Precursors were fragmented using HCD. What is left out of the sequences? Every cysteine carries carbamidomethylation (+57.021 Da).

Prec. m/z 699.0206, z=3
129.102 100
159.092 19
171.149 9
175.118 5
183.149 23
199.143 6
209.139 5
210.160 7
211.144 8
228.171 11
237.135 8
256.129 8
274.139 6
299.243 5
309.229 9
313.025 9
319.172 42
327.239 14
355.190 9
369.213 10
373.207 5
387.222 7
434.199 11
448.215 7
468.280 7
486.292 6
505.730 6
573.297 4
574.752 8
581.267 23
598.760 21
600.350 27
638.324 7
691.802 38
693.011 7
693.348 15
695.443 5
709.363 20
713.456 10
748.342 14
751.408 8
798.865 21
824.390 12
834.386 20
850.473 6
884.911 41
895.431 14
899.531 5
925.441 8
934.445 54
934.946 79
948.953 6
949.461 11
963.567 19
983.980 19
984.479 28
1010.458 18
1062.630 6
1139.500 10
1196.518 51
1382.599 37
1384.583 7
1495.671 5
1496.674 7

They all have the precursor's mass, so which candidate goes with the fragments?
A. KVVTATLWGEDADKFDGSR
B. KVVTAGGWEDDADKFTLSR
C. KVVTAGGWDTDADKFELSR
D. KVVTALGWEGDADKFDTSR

A = KVVTATLWGEDADKFDGSR.

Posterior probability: 99%
Marked peaks:
159.092 → W immonium
171.149 → int VV-CO
175.118 → y1
199.143 → int VV
210.160 → b2-H2O
211.144 → b2-NH3
228.171 → b2
256.129 → int TAT-H2O
274.139 → int TAT
299.243 → a3
309.229 → b3-H2O
319.172 → y3
327.239 → b3
373.207 → int VTAT
387.222 → int TATL
434.199 → y4
448.215 → y8²⁺
505.730 → y9²⁺
581.267 → y5
598.760 → y11²⁺
691.802 → y12²⁺
693.011 → parent-H2O³⁺
693.348 → parent-NH3³⁺
695.443 → b7-H2O
709.363 → y6
713.456 → b7
748.342 → y13²⁺
798.865 → y14²⁺
824.390 → y7
834.386 → y15²⁺
884.911 → y16²⁺
895.431 → y8
899.531 → b8
925.441 → y17-H2O²⁺
934.445 → y17²⁺
934.946 → y17²⁺ M+1
983.980 → y18²⁺
984.479 → y18²⁺ M+1
1010.458 → y9
1139.500 → y10
1196.518 → y11
1382.599 → y12
1495.671 → y13
1496.674 → y13 M+1